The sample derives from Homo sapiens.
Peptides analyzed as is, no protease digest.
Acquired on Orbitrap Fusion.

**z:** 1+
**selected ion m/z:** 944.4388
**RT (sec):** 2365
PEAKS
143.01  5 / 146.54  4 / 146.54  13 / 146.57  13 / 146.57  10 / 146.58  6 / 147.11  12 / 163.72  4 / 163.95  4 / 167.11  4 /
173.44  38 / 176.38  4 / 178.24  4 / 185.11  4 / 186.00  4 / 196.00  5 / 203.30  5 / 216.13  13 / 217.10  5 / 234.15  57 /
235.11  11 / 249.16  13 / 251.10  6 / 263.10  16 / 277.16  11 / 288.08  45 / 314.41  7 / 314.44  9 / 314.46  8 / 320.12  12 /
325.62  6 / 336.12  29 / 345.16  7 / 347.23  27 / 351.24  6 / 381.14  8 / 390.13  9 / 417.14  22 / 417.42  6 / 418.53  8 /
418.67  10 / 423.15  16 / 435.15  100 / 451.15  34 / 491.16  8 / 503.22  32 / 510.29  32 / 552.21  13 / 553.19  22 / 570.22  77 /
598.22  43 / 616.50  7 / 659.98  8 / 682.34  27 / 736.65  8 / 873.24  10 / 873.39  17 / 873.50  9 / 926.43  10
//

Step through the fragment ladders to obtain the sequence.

Charge 1+ and m/z 944.4388 put the neutral mass of the precursor at 943.432 Da.

In the y series, reading runs from the C-terminus and begins at water plus a proton (19.018):
y1 147.11: +128.09 = K
y2 234.15: +87.04 = S
y3 347.23: +113.08 = L/I
y4 510.29: +163.06 = Y
y6 682.34: +172.05 = a gap (could be D + G, in either order)
From the end of the y ladder to the whole peptide (MH+): 262.10 = a gap (could be D + F, or M + M, in either order)

Starting from a proton (1.007), the b series reads from the N-terminus:
b2 263.10: +262.09 = a gap (could be D + F, or M + M, in either order)
b3 320.12: +57.02 = G
b4 435.15: +115.03 = D
b5 598.22: +163.07 = Y
MH+ less water exceeds the last b ion by 328.21, corresponding to a gap that this step does not resolve

Reading, N- to C-terminus: [262.09 Da]GDYLSK (unresolved stretches are given as masses). L stands for leucine or isoleucine, which have the same mass.

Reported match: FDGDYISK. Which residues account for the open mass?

FD weighs 262.095, for the gap of 262.09.
The whole peptide comes to 943.429 Da, against 943.432 measured.

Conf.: 99%
Identified fragments: y1 at 147.11, y2 at 234.15, y3 at 347.23, y4 at 510.29, y6 at 682.34, b2 at 263.10, b3 at 320.12, b4 at 435.15, b5 at 598.22, y2-H2O at 216.13, b4-H2O at 417.14, a2 at 235.11, a5 at 570.22, precursor-H2O at 926.43, internal DGD at 288.08, internal GDY at 336.12, internal DGDY at 451.15